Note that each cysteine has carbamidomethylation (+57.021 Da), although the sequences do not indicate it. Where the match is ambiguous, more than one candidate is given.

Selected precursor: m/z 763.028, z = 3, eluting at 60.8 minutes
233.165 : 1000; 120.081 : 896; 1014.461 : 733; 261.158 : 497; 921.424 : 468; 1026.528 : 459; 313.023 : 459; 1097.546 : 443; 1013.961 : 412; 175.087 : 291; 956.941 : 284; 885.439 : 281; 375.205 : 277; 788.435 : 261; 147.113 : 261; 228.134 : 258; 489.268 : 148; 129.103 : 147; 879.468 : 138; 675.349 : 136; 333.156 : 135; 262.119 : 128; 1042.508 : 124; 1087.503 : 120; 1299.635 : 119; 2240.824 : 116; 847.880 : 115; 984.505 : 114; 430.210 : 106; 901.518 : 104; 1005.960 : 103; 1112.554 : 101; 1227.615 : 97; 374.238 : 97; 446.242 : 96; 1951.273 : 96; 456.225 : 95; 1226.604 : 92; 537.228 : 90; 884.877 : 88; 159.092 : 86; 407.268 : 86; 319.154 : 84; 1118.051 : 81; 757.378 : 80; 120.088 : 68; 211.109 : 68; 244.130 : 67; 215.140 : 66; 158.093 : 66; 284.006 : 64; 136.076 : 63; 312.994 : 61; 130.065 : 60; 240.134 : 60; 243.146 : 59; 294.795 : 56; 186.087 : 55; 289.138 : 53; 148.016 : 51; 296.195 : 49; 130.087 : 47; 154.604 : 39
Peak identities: 147.113 [y1] | 407.268 [y3] | 885.439 [y7] | 984.505 [y8] | 1112.554 [y10] | 1226.604 [y11] | 847.880 [y15++] | 921.424 [y16++] | 956.941 [y17++] | 1013.961 [y18++] | 1087.503 [y19++] | 261.158 [b2] | 375.205 [b3] | 446.242 [b4] | 1014.461 [b18++] | 129.103 [y1-H2O] | 130.087 [y1-NH3] | 243.146 [b2-H2O] | 233.165 [a2] | 158.093 [int(NA-CO)] | 186.087 [int(NA)] | 228.134 [int(GAV)] | 262.119 [int(FN)] | 333.156 [int(FNA)] | 120.081 [imm F] | 1227.615 [y11 isotope]
Best hit: LFNAFDTDHNGAVSFEDFIK
Certainty: 99%
Close rivals: none found
Molecular formula: C105H147N25O33; Explained intensity: 60%; Bond coverage: 12 of 19; Source protein: Kv channel-interacting protein 4 (KCNIP4, Q6PIL6); Residues the ladder does not order: D6-H9, G11-A12, S14-D17

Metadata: Species sampled: Homo sapiens. Precursors were fragmented using HCD.